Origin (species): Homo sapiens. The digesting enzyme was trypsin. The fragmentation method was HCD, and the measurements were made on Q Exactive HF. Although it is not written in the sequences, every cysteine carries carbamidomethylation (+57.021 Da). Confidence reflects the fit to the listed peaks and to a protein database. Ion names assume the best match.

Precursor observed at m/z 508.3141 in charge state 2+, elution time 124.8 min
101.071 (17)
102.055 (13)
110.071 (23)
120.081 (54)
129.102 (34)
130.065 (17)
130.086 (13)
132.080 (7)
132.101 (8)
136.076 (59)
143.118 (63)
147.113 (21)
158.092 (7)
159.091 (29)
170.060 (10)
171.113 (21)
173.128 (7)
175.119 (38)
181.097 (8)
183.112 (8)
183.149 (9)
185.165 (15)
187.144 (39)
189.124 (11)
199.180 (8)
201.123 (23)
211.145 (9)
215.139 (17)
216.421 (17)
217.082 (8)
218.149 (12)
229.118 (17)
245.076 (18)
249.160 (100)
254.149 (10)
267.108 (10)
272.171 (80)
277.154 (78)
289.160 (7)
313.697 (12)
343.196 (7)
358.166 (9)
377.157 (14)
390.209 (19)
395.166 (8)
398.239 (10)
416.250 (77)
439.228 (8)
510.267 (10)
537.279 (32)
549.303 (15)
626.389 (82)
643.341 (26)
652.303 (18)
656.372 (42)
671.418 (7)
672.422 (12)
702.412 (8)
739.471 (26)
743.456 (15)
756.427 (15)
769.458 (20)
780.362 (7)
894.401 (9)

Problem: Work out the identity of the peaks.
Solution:
147.113 → y1
218.149 → y2
416.250 → y4
626.389 → y6
313.697 → y6++
739.471 → y7
277.154 → b2
129.102 → y1-H2O
130.086 → y1-NH3
201.123 → y2-NH3
398.239 → y4-H2O
249.160 → a2
136.076 → immonium Y

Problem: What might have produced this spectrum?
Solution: IYIPLPTAK (confident, 99%)
Likely co-fragmented peptide: GLIDEVNQDFTNR (3+, m/z 507.58): b2 171.113, y1 175.119, y2 289.160, y3 390.209, y4 537.279, y5 652.303, y6 780.362, y7 894.401